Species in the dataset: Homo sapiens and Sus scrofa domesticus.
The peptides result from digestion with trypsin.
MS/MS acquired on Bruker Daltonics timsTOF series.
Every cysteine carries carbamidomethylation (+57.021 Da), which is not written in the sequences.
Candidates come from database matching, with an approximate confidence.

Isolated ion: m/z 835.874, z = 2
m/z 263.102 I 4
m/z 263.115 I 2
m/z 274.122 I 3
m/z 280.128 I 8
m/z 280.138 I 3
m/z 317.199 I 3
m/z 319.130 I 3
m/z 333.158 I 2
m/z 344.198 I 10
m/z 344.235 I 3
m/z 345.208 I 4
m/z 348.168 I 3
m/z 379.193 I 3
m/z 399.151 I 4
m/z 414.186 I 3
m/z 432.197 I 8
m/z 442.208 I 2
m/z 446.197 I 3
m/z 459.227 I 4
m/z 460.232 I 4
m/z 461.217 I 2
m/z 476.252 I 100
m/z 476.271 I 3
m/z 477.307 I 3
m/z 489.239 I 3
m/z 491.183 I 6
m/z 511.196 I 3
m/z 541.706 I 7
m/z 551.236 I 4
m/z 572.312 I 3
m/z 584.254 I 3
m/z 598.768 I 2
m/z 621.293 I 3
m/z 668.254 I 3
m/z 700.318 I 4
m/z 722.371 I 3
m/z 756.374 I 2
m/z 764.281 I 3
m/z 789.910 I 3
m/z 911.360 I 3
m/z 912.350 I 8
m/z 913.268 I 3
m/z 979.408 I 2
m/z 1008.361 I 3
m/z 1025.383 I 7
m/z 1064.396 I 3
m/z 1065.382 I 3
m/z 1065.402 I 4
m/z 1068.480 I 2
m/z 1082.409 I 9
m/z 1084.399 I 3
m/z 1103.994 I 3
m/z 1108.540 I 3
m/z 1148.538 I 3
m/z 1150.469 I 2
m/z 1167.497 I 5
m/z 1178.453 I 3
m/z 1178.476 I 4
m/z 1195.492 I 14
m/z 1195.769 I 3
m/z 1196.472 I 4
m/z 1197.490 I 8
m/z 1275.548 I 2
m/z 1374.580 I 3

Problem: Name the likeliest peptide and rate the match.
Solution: TCGLCGDFNGIPVFN (0.99)

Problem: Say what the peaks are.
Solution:
  263.102 y2-NH3
  274.122 int(LC)
  280.128 y2
  344.198 int(PVF)
  379.193 y3
  414.186 b4-H2O
  432.197 b4
  459.227 y4-NH3
  476.252 y4
  572.312 y5-NH3
  764.281 b7
  1008.361 b9-NH3
  1025.383 b9
  1064.396 b10-H2O
  1065.382 b10-NH3
  1065.402 b10-H2O M+1
  1082.409 b10
  1167.497 a11
  1178.453 b11-NH3
  1195.492 b11
  1374.580 b13-NH3

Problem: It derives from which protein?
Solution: Mucin 5AC, oligomeric mucus/gel-forming (MUC5AC, A0A8W4FM62, Sus scrofa), residues 170 to 184; number of other genes with the same peptide: 9.

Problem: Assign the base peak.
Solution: Ion y4 is the peak at m/z 476.252: the last 4 residues (PVFN), charge 1+.

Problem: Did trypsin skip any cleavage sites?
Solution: The peptide contains none.